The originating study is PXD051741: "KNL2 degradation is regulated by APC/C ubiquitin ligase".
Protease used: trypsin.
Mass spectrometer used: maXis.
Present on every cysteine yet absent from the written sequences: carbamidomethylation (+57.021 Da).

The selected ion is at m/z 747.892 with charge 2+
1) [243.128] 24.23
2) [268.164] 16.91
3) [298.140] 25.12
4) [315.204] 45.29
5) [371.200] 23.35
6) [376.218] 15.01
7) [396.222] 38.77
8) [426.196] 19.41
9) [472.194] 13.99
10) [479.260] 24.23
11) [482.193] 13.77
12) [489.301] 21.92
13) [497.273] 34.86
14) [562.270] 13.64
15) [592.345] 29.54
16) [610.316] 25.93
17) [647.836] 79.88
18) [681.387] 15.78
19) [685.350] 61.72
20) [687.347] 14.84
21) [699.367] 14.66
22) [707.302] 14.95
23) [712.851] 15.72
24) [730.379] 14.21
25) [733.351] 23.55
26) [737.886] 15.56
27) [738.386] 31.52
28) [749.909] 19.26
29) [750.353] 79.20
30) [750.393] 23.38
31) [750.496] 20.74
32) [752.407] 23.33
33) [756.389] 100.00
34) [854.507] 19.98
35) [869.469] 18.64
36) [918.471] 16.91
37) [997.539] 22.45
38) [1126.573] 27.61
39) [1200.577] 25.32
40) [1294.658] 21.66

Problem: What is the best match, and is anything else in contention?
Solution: {"SLPAEQLAGPSEPAK": "99%"}

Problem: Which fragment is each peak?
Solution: 756.389 y8, 647.836 y13++, 685.350 y7, 315.204 y3, 738.386 y8-H2O, 1126.573 y11, 610.316 y6-H2O, 298.140 int(PAE), 997.539 y10, 1294.658 y13, 426.196 int(PAEQ), 869.469 y9

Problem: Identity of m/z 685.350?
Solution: The peak at m/z 685.350 comes from y7, that is, the last 7 residues (GPSEPAK), charge 1+.

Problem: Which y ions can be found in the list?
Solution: y3, y7, y8, y9, y10, y11 and y13.